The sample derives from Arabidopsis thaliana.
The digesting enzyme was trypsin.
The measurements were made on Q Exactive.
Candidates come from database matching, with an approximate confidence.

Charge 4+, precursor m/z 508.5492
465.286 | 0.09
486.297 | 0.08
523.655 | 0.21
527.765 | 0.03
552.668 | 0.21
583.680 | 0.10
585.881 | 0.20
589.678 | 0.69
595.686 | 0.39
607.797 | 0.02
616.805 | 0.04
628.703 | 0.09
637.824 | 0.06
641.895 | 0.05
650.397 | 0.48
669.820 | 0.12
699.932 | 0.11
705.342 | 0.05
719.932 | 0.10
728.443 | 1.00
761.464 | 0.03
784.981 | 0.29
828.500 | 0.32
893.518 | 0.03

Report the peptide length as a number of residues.
It contains 18 residues.

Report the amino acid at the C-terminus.
Arginine [R].

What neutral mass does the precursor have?
2030.168 Da, which is the difference m/z − 1.00728 multiplied by 4.

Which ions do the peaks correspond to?
465.286 -> y8++, 585.881 -> y10++ +KI, 650.397 -> y11++ +E, 699.932 -> y12++ +V, 728.443 -> y13++ +G, 784.981 -> y14++ +L, 523.655 -> y14+++, 595.686 -> y16+++ +ES, 628.703 -> y17+++ +V, 828.500 -> b15++, 552.668 -> b15+++, 641.895 -> y11-NH3++, 719.932 -> y13-NH3++

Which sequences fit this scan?
FVESLGVEKIGKRLVNSR
Estimated probability: 0.99